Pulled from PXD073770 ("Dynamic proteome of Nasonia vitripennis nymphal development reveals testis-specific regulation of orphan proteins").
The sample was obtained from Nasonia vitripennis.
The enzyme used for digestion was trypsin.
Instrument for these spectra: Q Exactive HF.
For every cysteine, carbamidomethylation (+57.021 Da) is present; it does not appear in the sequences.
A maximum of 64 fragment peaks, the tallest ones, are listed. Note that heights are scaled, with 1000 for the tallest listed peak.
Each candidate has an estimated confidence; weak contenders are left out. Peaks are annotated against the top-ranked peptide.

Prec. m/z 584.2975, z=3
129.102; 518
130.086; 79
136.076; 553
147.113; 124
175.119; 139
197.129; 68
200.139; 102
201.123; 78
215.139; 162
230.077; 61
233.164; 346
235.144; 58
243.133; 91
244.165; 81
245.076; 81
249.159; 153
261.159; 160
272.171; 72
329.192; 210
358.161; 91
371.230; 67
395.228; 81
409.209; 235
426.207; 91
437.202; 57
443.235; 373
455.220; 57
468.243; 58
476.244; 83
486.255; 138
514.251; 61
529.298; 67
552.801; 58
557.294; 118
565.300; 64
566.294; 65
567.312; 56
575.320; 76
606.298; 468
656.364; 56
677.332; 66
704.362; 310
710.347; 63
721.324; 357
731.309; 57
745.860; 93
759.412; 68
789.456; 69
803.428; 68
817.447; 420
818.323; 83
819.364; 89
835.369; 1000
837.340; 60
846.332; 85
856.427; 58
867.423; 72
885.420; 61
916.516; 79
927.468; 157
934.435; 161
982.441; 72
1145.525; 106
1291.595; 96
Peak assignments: 175.12 -> y1; 272.17 -> y2; 329.19 -> y3; 443.24 -> y4; 606.30 -> y5; 721.32 -> y6; 835.37 -> y7; 934.44 -> y8; 1291.60 -> y11; 710.35 -> y12(2+); 745.86 -> y13(2+); 261.16 -> b2; 575.32 -> b5; 704.36 -> b6; 817.45 -> b7; 916.52 -> b8; 426.21 -> y4-17; 233.16 -> a2; 200.14 -> internal-AK; 215.14 -> internal-EL-28; 230.08 -> internal-ND; 243.13 -> internal-EL; 245.08 -> internal-DE; 358.16 -> internal-DEL; 486.26 -> internal-KDEL; 136.08 -> imm. Y
Best hit: IFAKDELVNDYNGPR
Estimated confidence: near certain, 99%
Formula: C78H119N21O25
Monoisotopic mass: 1749.8686 Da
Precursor error: +1.2 ppm
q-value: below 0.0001
Species: Nasonia vitripennis
Neutral mass: 1749.871 Da